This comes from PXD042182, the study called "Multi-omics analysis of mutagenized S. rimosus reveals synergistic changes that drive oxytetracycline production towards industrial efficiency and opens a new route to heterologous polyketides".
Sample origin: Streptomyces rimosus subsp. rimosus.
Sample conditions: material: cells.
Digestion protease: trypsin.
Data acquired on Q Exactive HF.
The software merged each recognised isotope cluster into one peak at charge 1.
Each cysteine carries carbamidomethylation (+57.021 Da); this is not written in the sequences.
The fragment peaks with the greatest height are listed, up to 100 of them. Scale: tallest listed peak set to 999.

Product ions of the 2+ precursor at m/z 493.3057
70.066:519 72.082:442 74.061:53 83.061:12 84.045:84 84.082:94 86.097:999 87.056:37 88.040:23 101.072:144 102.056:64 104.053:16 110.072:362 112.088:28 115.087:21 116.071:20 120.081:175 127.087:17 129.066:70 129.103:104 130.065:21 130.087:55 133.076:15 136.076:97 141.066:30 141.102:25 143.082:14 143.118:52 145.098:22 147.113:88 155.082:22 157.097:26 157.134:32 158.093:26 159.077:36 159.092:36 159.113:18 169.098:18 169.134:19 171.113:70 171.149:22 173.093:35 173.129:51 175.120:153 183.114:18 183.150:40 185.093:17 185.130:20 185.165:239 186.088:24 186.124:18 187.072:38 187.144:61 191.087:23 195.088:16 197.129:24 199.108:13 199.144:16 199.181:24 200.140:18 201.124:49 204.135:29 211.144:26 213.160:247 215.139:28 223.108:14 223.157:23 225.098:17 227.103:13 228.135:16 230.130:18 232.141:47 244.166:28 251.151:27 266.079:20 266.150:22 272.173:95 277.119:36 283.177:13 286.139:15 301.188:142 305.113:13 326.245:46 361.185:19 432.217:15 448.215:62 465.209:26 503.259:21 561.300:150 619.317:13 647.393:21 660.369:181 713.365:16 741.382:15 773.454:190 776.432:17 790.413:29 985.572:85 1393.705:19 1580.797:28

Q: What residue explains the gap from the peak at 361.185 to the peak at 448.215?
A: The difference is 87.030, which corresponds to serine (S), residue mass 87.032.

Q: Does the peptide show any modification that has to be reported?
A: No modification to report.

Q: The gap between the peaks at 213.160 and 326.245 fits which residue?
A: Delta = 113.085; match: leucine or isoleucine (L/I) (residue mass 113.084).

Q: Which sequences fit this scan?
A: VLIVLSEGR [secure, 99%]

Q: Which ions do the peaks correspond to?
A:
- imm V, 72.082
- imm E-H2O, 84.045
- imm L/I, 86.097
- imm E, 102.056
- imm R-NH3, 112.088
- y1-NH3, 158.093
- internal-EG-CO, 159.077
- internal-LS-CO, 173.129
- y1, 175.120
- internal-LS-H2O, 183.114
- a2, 185.165
- internal-EG, 187.072
- internal-LS, 201.124
- b2, 213.160
- y2, 232.141
- b3, 326.245
- y3, 361.185
- y4, 448.215
- y5, 561.300
- y6, 660.369
- y7, 773.454